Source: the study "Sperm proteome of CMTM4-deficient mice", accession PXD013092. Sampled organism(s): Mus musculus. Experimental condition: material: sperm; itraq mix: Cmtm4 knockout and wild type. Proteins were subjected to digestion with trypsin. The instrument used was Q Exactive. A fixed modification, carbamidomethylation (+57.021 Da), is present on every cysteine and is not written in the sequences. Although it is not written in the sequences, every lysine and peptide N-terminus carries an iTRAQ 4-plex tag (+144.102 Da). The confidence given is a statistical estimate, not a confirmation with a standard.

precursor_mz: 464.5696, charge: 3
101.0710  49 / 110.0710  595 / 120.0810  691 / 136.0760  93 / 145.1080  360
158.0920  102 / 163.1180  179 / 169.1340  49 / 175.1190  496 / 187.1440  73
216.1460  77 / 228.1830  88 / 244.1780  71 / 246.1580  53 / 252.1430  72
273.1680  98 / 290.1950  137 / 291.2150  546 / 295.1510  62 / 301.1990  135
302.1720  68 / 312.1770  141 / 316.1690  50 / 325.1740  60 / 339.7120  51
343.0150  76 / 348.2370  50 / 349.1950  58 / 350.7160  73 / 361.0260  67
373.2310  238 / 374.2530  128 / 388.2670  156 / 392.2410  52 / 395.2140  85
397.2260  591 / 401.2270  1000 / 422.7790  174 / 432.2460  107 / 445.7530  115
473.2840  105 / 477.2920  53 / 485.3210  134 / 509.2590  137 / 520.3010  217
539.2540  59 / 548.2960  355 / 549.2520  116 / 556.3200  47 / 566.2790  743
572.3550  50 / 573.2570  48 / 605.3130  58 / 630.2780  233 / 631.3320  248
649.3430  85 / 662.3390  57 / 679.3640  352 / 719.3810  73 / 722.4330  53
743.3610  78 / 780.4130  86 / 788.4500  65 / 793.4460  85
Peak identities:
101.0710  immonium Q
110.0710  immonium H
120.0810  immonium F
145.1080  cleaved tag
158.0920  y1-NH3
175.1190  y1
216.1460  b1
273.1680  b2
295.1510  y2-NH3
312.1770  y2
373.2310  a3
395.2140  y3-CH4SO
401.2270  b3
509.2590  y4-CH4SO
520.3010  a4
548.2960  b4
566.2790  y5-CH4SO
573.2570  y4
630.2780  y5
631.3320  b5-H2O
649.3430  b5
679.3640  y6-CH4SO
743.3610  y6
780.4130  y7-CH4SO
Match: AGQFTLGNM(+15.99)HR
Conf.: very strong, 99%
Lower-ranked matches: nothing close
Monoisotopic mass: 1390.6898 Da
Error: -2.0 ppm
Bonds covered: 9 of 10
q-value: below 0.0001
Observed mass: 1390.687 Da
Residues the ladder does not order: N8-M9